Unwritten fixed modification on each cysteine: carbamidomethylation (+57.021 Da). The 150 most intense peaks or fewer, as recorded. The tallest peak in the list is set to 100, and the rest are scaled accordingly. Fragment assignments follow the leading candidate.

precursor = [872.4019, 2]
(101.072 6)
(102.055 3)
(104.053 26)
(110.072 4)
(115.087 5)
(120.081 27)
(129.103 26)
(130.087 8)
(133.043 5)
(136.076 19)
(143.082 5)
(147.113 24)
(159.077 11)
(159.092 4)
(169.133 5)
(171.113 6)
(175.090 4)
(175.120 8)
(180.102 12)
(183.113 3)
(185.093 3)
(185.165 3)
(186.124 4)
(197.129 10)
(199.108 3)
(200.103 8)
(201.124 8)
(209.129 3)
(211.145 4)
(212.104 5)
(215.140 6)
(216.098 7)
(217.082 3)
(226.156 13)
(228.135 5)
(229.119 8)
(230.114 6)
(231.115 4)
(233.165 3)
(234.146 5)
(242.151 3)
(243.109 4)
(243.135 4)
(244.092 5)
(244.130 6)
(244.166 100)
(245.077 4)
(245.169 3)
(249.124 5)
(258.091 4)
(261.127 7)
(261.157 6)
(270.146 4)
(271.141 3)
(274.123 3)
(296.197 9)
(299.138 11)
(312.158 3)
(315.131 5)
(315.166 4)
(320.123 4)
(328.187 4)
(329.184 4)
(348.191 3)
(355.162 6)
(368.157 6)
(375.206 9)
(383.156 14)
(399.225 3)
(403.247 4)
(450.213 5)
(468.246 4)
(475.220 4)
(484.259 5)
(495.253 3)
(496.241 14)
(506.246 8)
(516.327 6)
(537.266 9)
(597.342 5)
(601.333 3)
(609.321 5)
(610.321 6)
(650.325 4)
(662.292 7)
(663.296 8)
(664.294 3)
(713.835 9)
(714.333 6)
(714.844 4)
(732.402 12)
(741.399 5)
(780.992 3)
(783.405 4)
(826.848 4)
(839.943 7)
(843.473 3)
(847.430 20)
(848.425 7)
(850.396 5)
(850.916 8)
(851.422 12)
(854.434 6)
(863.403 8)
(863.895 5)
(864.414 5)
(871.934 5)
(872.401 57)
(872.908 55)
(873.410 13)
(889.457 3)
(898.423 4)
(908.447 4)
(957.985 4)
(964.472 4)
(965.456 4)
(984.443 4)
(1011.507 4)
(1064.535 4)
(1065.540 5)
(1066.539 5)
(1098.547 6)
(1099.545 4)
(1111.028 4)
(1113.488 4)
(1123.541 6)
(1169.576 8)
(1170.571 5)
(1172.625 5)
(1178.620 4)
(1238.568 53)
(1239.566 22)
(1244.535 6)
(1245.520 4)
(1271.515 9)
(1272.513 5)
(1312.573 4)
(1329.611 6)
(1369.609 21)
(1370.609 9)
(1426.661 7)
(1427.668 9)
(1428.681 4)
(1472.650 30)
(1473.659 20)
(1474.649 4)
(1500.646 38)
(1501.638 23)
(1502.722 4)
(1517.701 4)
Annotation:
y1 +K	147.11
y2 +P	244.17
y3 +M	375.21
y4 +M	506.25
b3 +RVF	403.25
b4 +I	516.33
b6 +TD	732.40
b7 +N[Deamidated]	847.43
b9 +FE	1123.54
b10 +D	1238.57
b11 +M	1369.61
b12 +M	1500.65
y1-H2O	129.10
y1-NH3	130.09
y2-H2O	226.16
a12	1472.65
prec-H2O++	863.40
prec++	872.40
immonium E	102.06
immonium M	104.05
immonium F	120.08
y2 isotope	245.17
b7 isotope	848.43
prec++ isotope	872.91
prec++ 2nd isotope	873.41
b10 isotope	1239.57
b11 isotope	1370.61
a12 isotope	1473.66
a12 2nd isotope	1474.65
b12 isotope	1501.64
Shortlist:
#1 RVFITDN[Deamidated]FEDMMPK [99%]
Modified residues: deamidation on N7
Chemical formula: C77H118N18O24S2

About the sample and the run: Protein cleavage by trypsin. Run on Q Exactive HF.